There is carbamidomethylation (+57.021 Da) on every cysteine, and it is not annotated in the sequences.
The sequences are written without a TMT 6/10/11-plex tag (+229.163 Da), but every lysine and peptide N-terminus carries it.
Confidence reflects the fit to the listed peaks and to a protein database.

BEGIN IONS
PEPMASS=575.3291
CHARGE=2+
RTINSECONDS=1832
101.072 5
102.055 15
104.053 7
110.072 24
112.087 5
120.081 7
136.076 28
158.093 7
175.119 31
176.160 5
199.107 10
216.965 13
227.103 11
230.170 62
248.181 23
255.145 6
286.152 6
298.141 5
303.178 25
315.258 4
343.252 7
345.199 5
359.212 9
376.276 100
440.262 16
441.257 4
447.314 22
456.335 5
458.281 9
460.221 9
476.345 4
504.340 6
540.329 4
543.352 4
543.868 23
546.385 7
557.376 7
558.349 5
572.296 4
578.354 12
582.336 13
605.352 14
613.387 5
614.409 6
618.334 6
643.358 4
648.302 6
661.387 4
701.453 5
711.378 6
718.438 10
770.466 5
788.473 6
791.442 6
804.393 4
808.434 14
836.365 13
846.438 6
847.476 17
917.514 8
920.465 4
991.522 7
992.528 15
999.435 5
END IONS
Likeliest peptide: EVFLEQR, 0.99
PTMs: only the fixed ones | Molecular formula: C49[13C]4H85N12[15N]O15 | Calculated monoisotopic mass: 1148.6393 Da | Intensity explained: 30% | Bond coverage: 6 of 6 | Taxon: Rattus norvegicus | Neutral mass: 1148.644 Da | Stretches of unproven order: none
Fragment matches:
175.12: y1 +R
303.18: y2 +Q
791.44: y6
359.21: b1 +E
458.28: b2 +V
605.35: b3 +F
718.44: b4 +L
847.48: b5 +E
158.09: y1-NH3
286.15: y2-NH3
101.07: immonium Q
102.06: immonium E
112.09: immonium R-NH3
120.08: immonium F
230.17: intact tag
Looks chimeric with: ILTGSSEPEAAPAPR [z=3] - y4 440.26, b2 456.34, y6 582.34, b4 614.41, y7 711.38, b6 788.47, y8 808.43, b7 917.51

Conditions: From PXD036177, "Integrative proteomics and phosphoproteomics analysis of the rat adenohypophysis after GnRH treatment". The sample material stems from Rattus norvegicus. Conditions of this sample: material: adenohypophysis; multiplexed conditions: negative control and GnRH (gonadorelin) treated. The protease used was trypsin. The spectra come from Q Exactive HF, and fragmentation was by HCD.